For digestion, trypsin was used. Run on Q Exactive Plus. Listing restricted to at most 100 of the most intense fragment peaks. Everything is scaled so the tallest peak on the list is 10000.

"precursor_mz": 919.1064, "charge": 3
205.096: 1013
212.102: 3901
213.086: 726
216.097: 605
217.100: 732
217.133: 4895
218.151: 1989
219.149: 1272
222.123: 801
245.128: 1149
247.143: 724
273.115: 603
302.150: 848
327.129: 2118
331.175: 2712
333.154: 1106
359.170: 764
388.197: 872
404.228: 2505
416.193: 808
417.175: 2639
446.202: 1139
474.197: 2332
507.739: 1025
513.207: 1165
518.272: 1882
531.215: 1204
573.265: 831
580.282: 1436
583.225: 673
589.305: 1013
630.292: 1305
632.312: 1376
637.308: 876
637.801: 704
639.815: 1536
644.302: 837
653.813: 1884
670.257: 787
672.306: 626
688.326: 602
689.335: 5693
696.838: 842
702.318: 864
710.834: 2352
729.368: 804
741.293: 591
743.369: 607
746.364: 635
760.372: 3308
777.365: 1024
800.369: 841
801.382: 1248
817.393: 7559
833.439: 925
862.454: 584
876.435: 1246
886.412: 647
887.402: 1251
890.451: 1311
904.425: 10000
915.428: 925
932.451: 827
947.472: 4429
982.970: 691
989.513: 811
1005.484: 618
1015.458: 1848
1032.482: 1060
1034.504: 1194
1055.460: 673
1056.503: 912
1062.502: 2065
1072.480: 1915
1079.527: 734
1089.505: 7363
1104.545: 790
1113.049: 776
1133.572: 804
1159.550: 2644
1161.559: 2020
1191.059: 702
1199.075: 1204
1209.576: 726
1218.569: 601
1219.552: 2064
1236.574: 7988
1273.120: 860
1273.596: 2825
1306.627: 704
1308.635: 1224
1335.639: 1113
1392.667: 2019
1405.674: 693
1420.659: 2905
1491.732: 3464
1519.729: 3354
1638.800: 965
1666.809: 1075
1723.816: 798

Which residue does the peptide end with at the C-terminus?
Lysine, written K.

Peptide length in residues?
Residues: 26.

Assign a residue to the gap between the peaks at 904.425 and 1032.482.
A gap of 128.057 fits glutamine (Q), residue mass 128.059.

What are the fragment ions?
{"205.096": "internal FG", "212.102": "b3", "213.086": "internal PD", "216.097": "internal QS", "217.133": "internal PF-CO", "218.151": "y2", "219.149": "internal FV-CO", "245.128": "internal PF", "247.143": "internal FV", "302.150": "internal GPF", "327.129": "internal PDN", "331.175": "a4", "333.154": "internal FGQ", "359.170": "b4", "388.197": "a5", "404.228": "y3", "416.193": "b5", "417.175": "internal PFGD", "474.197": "internal PDNF", "507.739": "y10-H2O++", "513.207": "b6-H2O", "518.272": "y4", "531.215": "b6", "573.265": "internal PDNFV", "580.282": "b11++", "632.312": "y5", "644.302": "b7", "672.306": "y6-NH3", "689.335": "y6", "702.318": "b13-NH3++", "710.834": "b13++", "760.372": "y7", "800.369": "y8-NH3", "817.393": "y8", "886.412": "y9-H2O", "887.402": "y9-NH3", "904.425": "y9", "947.472": "b9", "982.970": "y18++", "1015.458": "y10-NH3", "1032.482": "y10", "1056.503": "y19++", "1062.502": "b21++", "1072.480": "y11-NH3", "1089.505": "y11", "1113.049": "y20++", "1159.550": "b11", "1161.559": "y21-H2O++", "1199.075": "y22++", "1218.569": "y12-H2O", "1219.552": "y12-NH3", "1236.574": "y12", "1273.596": "b12", "1335.639": "y13", "1392.667": "a13", "1420.659": "b13", "1491.732": "a14", "1519.729": "b14", "1638.800": "a15", "1666.809": "b15", "1723.816": "b16"}

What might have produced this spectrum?
GGPFGDLFRPDNFVFGQSGAGNNWAK
Estimated confidence: 99%
Other candidates: nothing close

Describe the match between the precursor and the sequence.
Computed m/z 919.1052, giving +1.3 ppm error.

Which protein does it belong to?
Tubulin beta chain (PTTT1_LOCUS7008, A0A8J9X3H8), residues 56 to 81; number of other genes with the same peptide: 1.